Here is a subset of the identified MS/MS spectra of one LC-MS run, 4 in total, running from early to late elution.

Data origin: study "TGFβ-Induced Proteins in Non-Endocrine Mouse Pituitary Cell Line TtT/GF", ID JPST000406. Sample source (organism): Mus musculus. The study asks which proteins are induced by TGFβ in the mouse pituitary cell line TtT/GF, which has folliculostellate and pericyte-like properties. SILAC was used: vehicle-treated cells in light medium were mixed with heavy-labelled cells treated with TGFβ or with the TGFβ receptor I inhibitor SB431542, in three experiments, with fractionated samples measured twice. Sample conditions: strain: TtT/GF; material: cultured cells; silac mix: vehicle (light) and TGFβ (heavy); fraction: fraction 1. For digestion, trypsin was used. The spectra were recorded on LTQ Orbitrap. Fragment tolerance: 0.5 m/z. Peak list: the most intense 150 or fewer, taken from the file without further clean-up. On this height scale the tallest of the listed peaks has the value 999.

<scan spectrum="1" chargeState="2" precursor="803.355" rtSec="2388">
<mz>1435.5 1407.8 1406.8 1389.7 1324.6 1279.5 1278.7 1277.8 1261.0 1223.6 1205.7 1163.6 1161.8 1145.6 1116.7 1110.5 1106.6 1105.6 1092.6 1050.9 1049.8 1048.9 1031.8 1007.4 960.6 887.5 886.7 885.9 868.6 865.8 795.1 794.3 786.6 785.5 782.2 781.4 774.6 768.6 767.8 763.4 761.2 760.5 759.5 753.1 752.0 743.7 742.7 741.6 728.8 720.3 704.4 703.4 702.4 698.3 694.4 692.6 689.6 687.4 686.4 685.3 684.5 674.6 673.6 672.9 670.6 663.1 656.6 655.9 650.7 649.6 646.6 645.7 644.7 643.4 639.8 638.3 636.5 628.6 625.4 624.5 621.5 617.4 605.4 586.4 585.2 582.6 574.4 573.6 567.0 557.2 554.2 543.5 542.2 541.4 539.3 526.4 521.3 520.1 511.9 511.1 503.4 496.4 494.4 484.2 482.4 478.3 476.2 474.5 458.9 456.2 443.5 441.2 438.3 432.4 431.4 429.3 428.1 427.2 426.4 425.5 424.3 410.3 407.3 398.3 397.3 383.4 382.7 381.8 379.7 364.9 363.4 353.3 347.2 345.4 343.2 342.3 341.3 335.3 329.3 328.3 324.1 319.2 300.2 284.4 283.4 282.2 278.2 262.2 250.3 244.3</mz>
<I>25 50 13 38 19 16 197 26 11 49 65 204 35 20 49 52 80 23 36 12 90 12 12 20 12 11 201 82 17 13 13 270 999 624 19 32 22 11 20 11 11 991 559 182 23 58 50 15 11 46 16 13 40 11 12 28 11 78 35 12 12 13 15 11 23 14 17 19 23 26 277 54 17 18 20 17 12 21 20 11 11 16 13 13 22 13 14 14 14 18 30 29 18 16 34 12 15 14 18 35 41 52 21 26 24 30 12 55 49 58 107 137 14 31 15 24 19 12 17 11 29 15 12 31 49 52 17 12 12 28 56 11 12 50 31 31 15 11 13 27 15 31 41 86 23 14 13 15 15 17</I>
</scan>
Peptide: TPEDGGYTC[+57.0215]EITEK[+6.0201]
Confidence: 99%
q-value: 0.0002
Fragment ions: 785.5 -> y(6), 794.3 -> precursor-H2O++, 1163.6 -> y(10), 886.7 -> y(7), 1278.7 -> y(11), 753.1 -> y(13)++, 443.5 -> b(4), 1049.8 -> y(8), 1106.6 -> y(9), 1205.7 -> b(11)-H2O, 1110.5 -> b(10), 496.4 -> y(4), 383.4 -> y(3), 1407.8 -> y(12), 1223.6 -> b(11), 702.4 -> b(7)-H2O, 1389.7 -> y(12)-H2O, 1092.6 -> b(10)-H2O, 539.3 -> b(6)-H2O, 478.3 -> y(4)-H2O, 328.3 -> b(3), 482.4 -> b(5)-H2O, 625.4 -> y(5), 1145.6 -> y(10)-H2O, 703.4 -> b(7)-H2O iso1, 1050.9 -> y(8) iso1, 887.5 -> y(7) iso1

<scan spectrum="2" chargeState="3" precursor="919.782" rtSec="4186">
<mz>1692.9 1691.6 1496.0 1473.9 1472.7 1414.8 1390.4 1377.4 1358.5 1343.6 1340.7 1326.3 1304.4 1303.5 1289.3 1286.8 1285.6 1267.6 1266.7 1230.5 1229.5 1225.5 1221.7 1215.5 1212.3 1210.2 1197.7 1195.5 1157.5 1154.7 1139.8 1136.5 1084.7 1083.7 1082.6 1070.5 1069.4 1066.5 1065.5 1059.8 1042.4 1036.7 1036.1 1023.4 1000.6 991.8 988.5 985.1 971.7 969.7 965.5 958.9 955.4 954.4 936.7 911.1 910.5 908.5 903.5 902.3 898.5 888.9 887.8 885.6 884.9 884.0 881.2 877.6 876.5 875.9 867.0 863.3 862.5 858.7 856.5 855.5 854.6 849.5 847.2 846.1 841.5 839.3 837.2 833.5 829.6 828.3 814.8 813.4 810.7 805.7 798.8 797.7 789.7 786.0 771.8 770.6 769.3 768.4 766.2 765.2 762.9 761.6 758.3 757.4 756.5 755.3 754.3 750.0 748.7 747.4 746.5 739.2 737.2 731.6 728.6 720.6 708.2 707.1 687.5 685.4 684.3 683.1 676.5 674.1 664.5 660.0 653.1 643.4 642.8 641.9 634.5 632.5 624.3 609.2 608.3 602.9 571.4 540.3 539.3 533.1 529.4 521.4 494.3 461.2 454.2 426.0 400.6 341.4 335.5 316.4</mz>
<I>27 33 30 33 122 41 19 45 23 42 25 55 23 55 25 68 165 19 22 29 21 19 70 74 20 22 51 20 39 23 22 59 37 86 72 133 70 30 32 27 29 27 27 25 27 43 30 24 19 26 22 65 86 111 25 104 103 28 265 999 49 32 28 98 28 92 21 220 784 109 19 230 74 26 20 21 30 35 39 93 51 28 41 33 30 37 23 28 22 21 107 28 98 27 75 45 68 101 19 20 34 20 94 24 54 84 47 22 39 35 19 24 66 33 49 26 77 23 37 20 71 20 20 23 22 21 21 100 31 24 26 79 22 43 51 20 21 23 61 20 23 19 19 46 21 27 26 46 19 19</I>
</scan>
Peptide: LLGADSANVFNIQEPEETAANQEYK[+6.0201]
Confidence: 90%
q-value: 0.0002
Fragment ions: 876.5 -> y(15)-H2O++, 1285.6 -> y(11), 1472.7 -> b(14), 643.4 -> y(11)++, 885.6 -> y(15)++, 758.3 -> y(6), 1215.5 -> b(12), 1343.6 -> b(13), 1473.9 -> b(14) iso1, 988.5 -> b(10)

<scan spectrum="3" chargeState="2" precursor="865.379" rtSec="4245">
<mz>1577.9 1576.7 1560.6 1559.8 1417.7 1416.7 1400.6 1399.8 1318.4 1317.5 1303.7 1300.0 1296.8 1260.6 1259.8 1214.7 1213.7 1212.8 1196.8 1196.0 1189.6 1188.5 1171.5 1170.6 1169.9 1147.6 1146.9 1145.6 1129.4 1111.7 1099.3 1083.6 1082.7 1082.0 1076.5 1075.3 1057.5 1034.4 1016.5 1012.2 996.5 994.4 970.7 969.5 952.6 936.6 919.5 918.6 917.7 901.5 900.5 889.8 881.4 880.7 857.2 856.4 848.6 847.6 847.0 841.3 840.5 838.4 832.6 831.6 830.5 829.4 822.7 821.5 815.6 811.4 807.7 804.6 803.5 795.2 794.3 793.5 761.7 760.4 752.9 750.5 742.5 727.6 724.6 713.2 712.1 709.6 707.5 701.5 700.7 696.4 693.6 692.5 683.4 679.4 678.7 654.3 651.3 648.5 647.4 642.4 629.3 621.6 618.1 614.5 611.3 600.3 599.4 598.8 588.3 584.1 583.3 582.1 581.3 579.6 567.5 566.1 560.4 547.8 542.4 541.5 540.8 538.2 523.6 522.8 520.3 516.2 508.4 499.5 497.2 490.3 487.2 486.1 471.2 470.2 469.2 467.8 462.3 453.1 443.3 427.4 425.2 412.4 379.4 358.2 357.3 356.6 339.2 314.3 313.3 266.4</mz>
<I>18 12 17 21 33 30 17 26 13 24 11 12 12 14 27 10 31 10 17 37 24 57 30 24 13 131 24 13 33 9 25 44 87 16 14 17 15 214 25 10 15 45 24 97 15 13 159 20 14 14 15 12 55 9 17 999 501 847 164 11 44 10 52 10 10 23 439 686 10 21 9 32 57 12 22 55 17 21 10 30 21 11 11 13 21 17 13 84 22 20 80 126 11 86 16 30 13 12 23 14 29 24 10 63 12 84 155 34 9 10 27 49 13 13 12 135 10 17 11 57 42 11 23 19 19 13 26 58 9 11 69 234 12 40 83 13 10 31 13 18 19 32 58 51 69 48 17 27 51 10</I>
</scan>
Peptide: QPDELLDSMSDWC[+57.0215]K[+6.0201]
Confidence: 99%
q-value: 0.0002
Fragment ions: 856.4 -> precursor-H2O++, 1034.4 -> y(8), 919.5 -> y(7), 1147.6 -> y(9), 679.4 -> b(6)-NH3, 701.5 -> y(5), 614.5 -> y(4), 499.5 -> y(3), 881.4 -> b(8)-NH3, 793.5 -> b(7)-H2O, 832.6 -> y(6), 1417.7 -> b(12), 1213.7 -> b(11)-H2O, 1399.8 -> b(12)-H2O, 1016.5 -> y(8)-H2O, 811.4 -> b(7), 1559.8 -> b(13)-H2O

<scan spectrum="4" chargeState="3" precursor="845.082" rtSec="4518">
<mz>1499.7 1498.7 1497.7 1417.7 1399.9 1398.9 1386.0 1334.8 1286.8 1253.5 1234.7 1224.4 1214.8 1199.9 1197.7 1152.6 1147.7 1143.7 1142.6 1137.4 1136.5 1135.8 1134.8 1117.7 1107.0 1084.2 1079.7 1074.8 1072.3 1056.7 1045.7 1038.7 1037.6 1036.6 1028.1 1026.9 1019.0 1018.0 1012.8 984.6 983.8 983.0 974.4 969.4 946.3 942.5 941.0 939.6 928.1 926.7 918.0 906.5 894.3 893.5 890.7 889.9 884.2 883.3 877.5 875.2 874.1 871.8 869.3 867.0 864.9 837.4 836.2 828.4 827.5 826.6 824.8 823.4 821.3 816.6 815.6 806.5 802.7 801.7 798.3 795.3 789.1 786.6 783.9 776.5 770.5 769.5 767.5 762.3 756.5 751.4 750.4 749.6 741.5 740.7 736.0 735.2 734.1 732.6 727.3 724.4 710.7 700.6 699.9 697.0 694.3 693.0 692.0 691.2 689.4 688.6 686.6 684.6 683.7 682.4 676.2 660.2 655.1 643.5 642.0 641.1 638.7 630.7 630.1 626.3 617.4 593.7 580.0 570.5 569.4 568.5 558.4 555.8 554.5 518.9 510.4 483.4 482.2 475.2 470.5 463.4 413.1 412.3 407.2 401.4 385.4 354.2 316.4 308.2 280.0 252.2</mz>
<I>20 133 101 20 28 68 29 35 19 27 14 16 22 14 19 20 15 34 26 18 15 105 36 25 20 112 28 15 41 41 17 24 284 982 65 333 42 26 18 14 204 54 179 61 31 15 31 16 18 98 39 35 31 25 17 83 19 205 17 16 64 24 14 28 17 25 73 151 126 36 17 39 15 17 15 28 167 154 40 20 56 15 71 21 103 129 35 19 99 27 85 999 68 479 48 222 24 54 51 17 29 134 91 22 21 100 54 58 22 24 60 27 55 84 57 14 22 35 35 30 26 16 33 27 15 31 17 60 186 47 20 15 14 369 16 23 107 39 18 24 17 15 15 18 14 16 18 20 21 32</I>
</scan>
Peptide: FNDEHIPDSPFVVPVASLSDDAR[+6.0201]
Confidence: 99%
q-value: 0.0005
Fragment ions: 749.6 -> b(13)++, 1036.6 -> y(10), 518.9 -> y(10)++, 1026.9 -> b(19)++, 883.3 -> b(16)++, 569.4 -> y(5), 769.5 -> y(7), 1084.2 -> b(20)++, 482.2 -> y(4), 1135.8 -> y(11), 1497.7 -> b(13), 756.5 -> b(6), 926.7 -> b(17)++, 699.9 -> b(12)++, 682.4 -> y(6), 889.9 -> y(17)++, 570.5 -> y(5) iso1, 252.2 -> y(2), 946.3 -> y(18)++, 626.3 -> b(5)-NH3, 483.4 -> y(4) iso1, 1152.6 -> b(10)